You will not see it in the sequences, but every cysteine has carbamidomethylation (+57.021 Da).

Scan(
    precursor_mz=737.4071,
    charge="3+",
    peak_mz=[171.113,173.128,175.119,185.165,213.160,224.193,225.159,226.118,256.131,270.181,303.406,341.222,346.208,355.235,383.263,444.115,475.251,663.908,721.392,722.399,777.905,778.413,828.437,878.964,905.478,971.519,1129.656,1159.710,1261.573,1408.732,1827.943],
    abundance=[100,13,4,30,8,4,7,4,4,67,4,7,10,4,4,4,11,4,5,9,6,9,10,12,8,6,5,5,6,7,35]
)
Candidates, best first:
1. AVVLATTFYDDAKIVKEAQK, probability 0.90
Mods: none
Calculated mass: 2209.1994 Da
Precursor mass error: +0.0 ppm
Matched intensity: 76%
Bonds covered: 9 of 19
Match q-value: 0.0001
From protein: Pyridoxal 5'-phosphate synthase subunit PdxS (pdxS, A0A060HUX4)
Location: 279-298
Organism: Nitrososphaera viennensis
Neutral mass: 2209.199 Da
Order taken from the database: A1-V2, F8-D10, D11-K16, A18-K20
Peak labels: b2+ at 171.113, int(VL-CO) at 185.165, int(VL) at 213.160, b3+ at 270.181, y3+ at 346.208, b4+ at 383.263, y4+ at 475.251, y13++ at 777.905, y13++ iso1 at 778.413, y14++ at 828.437, y15++ at 878.964, y16-H2O++ at 905.478, y10+ at 1129.656, y16+ at 1827.943

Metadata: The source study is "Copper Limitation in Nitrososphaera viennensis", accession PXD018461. The sample derives from Nitrososphaera viennensis EN76. The proteins had been digested by trypsin. The spectra were recorded on Q Exactive Plus. Multiply charged fragments may be listed at their singly charged m/z, since the data were charge-deconvoluted.